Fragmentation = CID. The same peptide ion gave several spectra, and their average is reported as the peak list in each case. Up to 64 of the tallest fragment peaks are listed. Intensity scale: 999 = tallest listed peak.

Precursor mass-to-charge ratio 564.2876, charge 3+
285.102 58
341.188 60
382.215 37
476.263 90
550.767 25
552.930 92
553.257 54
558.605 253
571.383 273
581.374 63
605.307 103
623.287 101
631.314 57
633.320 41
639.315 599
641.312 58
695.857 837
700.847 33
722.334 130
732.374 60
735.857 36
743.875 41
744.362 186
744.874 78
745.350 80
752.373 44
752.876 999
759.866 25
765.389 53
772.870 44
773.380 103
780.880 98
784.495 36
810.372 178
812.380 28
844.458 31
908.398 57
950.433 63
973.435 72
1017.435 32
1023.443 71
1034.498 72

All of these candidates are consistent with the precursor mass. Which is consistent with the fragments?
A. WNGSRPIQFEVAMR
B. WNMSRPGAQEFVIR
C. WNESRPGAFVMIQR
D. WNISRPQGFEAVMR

Answer D: WNISRPQGFEAVMR. Counting the matched b and y ions gives 5 for A, 2 for B, 2 for C and 7 for D.

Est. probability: 99%
Peak assignments: int. SRP = 341.188 | int. RPQ = 382.215 | y4 = 476.263 | prec-NH3+++ = 558.605 | y5 = 605.307 | y11++ = 639.315 | y12++ = 695.857 | y13-H2O++ = 743.875 | y13-NH3++ = 744.362 | y13-NH3++ iso1 = 744.874 | y6 = 752.373 | y13++ = 752.876 | y9 = 1034.498